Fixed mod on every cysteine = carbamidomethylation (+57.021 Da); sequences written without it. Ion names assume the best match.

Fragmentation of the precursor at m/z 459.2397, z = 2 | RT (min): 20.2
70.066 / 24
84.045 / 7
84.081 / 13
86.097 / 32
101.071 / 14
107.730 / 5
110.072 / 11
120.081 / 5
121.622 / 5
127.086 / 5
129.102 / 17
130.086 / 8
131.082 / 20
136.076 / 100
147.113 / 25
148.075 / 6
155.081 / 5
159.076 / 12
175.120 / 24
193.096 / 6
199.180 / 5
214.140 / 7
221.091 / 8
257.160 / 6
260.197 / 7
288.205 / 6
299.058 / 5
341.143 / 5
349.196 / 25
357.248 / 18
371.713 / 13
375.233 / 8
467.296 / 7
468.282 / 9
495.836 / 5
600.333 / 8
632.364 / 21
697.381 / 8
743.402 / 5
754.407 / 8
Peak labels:
| m/z | ion |
|---|---|
| 70.07 | immonium P |
| 84.05 | immonium Q-NH3 |
| 84.08 | immonium K-NH3 |
| 86.10 | immonium L/I |
| 101.07 | immonium Q |
| 127.09 | internal GP-CO |
| 129.10 | y_1-H2O+ |
| 130.09 | y_1-NH3+ |
| 136.08 | immonium Y |
| 147.11 | y_1+ |
| 155.08 | internal GP |
| 193.10 | a_2+ |
| 221.09 | b_2+ |
| 260.20 | y_2+ |
| 341.14 | internal PDQ |
| 349.20 | y_6++ |
| 357.25 | y_3+ |
| 467.30 | y_4-H2O+ |
| 468.28 | y_4-NH3+ |
| 600.33 | y_5+ |
| 697.38 | y_6+ |
| 754.41 | y_7+ |
Proposed sequence: YGPDQPLK
Match confidence: 0.99
Formula: C42H64N10O13; Error: -0.6 ppm; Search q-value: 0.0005; Protein match: Adenosylhomocysteinase (ASPBRDRAFT_523937, A0A1L9UR08); Position in protein: 40-47; Neutral mass: 916.465 Da; Residues the ladder does not order: D4-Q5

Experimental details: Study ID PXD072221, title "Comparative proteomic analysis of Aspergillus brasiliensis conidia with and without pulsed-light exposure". The sample originates from Aspergillus brasiliensis CBS 101740. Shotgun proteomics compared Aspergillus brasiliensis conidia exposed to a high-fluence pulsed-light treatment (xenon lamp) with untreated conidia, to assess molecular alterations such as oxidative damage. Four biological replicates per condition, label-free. The proteins underwent trypsin digestion. The data come from Q Exactive HF.